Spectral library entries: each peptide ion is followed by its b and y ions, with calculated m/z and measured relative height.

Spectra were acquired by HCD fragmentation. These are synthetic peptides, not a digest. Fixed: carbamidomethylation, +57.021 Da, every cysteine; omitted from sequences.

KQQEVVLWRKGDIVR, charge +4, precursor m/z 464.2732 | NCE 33
175.119; 17 y1
193.113; 1 b3²⁺
194.139; 1 y3²⁺
257.161; 5 b2
257.635; 4 b4²⁺
274.187; 4 y2
307.169; 1 b5²⁺
343.870; 2 y8³⁺
344.211; 2 y6²⁺
356.703; 1 b6²⁺
381.565; 11 y9³⁺
385.219; 8 b3
387.271; 19 y3
414.587; 5 y10³⁺
422.262; 6 y7²⁺
447.610; 1 y11³⁺
489.940; 1 b12³⁺
490.624; 1 y12³⁺
502.298; 2 y4
514.262; 27 b4
515.301; 56 y8²⁺
527.635; 3 b13³⁺
533.311; 1 y13³⁺
559.320; 3 y5
571.843; 100 y9²⁺
575.997; 1 y14³⁺
613.330; 17 b5
621.378; 54 y10²⁺
670.912; 5 y11²⁺
687.415; 3 y6
712.399; 4 b6
735.433; 2 y12²⁺
790.949; 1 b13²⁺
799.462; 1 y13²⁺
825.483; 1 b7

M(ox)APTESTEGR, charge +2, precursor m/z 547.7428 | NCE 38
175.119; 13 y1
219.080; 15 b2
232.140; 16 y2
316.133; 1 b3
361.183; 4 y3
438.707; 15 y8²⁺
462.231; 5 y4
549.263; 25 y5
678.305; 27 y6
779.353; 37 y7
876.406; 100 y8
947.443; 7 y9

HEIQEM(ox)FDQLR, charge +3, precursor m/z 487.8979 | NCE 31
175.119; 20 y1
254.629; 11 b4²⁺
267.109; 37 b2
288.203; 13 y2
319.151; 5 b5²⁺
339.682; 3 y5²⁺
380.193; 35 b3
392.668; 4 b6²⁺
413.200; 2 y6²⁺
416.262; 52 y3
477.721; 1 y7²⁺
508.251; 41 b4
531.289; 75 y4
637.294; 49 b5
678.357; 100 y5
784.329; 13 b6
825.392; 8 y6
954.435; 3 y7

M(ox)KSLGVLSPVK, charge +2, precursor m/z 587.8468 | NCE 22
276.138; 68 b2
343.234; 36 y3
363.170; 23 b3
430.266; 27 y4
476.254; 24 b4
514.329; 4 y10²⁺
543.350; 18 y5
632.344; 15 b6
642.419; 6 y6
699.440; 48 y7
745.428; 21 b7
812.524; 30 y8
832.460; 22 b8
899.556; 100 y9
1027.651; 4 y10
1028.581; 15 b10

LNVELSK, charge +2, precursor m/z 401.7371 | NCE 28
147.113; 33 y1
228.134; 65 b2
234.145; 37 y2
327.203; 6 b3
347.229; 41 y3
456.245; 5 b4
476.271; 41 y4
575.340; 91 y5
689.383; 100 y6

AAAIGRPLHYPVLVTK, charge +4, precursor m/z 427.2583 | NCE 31
143.081; 54 b2
147.113; 26 y1
214.119; 7 b3
248.160; 46 y2
328.721; 41 y6²⁺
347.229; 26 y3
444.264; 8 b9²⁺
460.313; 35 y4
460.610; 2 y12³⁺
478.782; 4 y8²⁺
498.305; 6 y13³⁺
521.984; 16 y14³⁺
525.796; 5 b10²⁺
535.324; 1 y9²⁺
540.325; 2 b6
545.663; 9 y15³⁺
559.381; 13 y5
583.850; 2 y10²⁺
623.856; 4 b12²⁺
656.434; 100 y6
690.411; 32 y12²⁺
746.954; 15 y13²⁺
750.462; 8 b8
782.472; 5 y14²⁺
819.497; 15 y7
887.521; 3 b9
956.556; 1 y8
1050.584; 1 b10
1166.693; 1 y10

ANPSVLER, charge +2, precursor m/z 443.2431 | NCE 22
186.087; 16 b2
283.140; 1 b3
304.162; 1 y2
350.703; 100 y6²⁺
370.172; 1 b4
407.725; 2 y7²⁺
417.246; 6 y3
469.241; 1 b5
516.314; 4 y4
603.346; 6 y5
700.399; 42 y6
814.442; 1 y7

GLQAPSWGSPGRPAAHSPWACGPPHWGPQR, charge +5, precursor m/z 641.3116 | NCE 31
171.113; 52 b2
175.119; 22 y1
299.171; 100 b3
303.178; 1 y2
370.208; 28 b4
390.699; 9 y6²⁺
400.230; 16 y3
439.225; 6 y7²⁺
457.252; 56 y4
487.751; 37 y8²⁺
515.910; 25 y13³⁺
544.921; 7 y14³⁺
553.278; 9 b17³⁺
590.607; 5 y15³⁺
596.277; 27 y10²⁺
614.286; 7 y16³⁺
631.796; 30 y11²⁺
643.331; 53 y5
646.331; 3 b13²⁺
670.316; 5 y18³⁺
671.334; 6 b20³⁺
722.350; 9 y19³⁺
724.836; 15 y12²⁺
740.373; 3 b7
741.357; 3 y20³⁺
773.362; 80 y13²⁺
773.708; 37 y21³⁺
780.390; 16 y6
797.394; 7 b8
802.719; 16 y22³⁺
808.387; 5 b24³⁺
816.878; 24 y14²⁺
821.726; 56 y23³⁺
829.413; 4 b17²⁺
877.443; 28 y7
883.753; 34 y24³⁺
884.426; 58 b9
885.408; 9 y15²⁺
912.763; 44 y25³⁺
920.926; 3 y16²⁺
945.114; 10 y26³⁺
974.495; 22 y8
1004.971; 5 y18²⁺
1031.517; 26 y9
1160.059; 2 y21²⁺
1191.548; 21 y10
1232.085; 2 y23²⁺
1262.585; 15 y11
1448.664; 3 y12
1545.717; 6 y13